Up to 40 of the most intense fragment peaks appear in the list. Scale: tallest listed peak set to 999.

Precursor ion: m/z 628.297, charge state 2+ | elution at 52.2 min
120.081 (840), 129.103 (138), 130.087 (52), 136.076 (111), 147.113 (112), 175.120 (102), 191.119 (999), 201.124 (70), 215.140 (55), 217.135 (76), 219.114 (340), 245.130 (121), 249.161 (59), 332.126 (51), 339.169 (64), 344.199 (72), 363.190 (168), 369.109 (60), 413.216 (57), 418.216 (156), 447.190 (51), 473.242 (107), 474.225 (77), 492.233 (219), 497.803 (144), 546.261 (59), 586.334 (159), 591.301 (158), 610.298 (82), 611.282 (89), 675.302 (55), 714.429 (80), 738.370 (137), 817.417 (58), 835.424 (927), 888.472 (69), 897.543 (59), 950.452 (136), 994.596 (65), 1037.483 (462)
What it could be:
  AFSDPFVESEK (firm)
PTMs: none
Theoretical neutral mass: 1254.5768 Da
Intensity explained: 78%
Backbone bonds with an ion: 8 of 10
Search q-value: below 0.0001
Measured neutral mass: 1254.579 Da
Labelled peaks: F immonium (120.081), y1-H2O (129.103), y1-NH3 (130.087), y1 (147.113), a2 (191.119), internal PF-CO (217.135), b2 (219.114), internal PF (245.130), internal PFV (344.199), y3 (363.190), y7(2+) (418.216), internal FSDP (447.190), internal PFVE (473.242), y4-H2O (474.225), y4 (492.233), y5 (591.301), y6 (738.370), y7-H2O (817.417), y7 (835.424), y8 (950.452), y9 (1037.483)

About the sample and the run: Species of origin: Zalophus californianus. Post-mortem CSF (100 µg protein) lysed in SDS/TEAB, reduced with DTT, alkylated with chloroacetamide, S-Trap trypsin digestion, C18 cleanup; nano-LC C18 65 min gradient on Orbitrap Fusion Lumos, positive mode, DDA with HCD. Sample conditions: material: cerebrospinal fluid; setting: stranded animals in rehabilitation, collected post-mortem. Digested with trypsin. Acquisition instrument: Orbitrap Fusion Lumos.